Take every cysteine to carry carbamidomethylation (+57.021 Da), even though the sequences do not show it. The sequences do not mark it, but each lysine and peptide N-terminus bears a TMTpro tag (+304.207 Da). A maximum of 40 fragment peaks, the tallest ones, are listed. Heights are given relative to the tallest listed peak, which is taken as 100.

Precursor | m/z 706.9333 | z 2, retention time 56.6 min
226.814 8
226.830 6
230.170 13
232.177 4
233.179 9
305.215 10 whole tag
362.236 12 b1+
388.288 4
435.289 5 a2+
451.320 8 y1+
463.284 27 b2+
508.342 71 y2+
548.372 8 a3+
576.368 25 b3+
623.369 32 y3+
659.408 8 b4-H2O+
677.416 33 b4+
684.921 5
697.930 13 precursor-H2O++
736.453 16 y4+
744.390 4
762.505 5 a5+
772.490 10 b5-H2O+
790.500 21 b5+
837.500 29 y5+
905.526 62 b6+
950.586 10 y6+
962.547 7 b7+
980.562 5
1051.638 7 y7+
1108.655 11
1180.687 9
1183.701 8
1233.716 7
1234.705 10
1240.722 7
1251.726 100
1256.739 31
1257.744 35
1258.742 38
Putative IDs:
  GTITIN(deam)GK (prob. 99%)
Molecular formula: C50[13C]14H111N11[15N]4O19
Calculated monoisotopic mass: 1411.8532 Da
Source protein: Small ribosomal subunit protein uS9 (rpsI, Q6MQH4)
Taxon: Bdellovibrio bacteriovorus
Precursor neutral mass: 1411.852 Da
Order not shown by the fragments: none

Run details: Digestion enzyme: trypsin. Acquisition instrument: Orbitrap Fusion Lumos.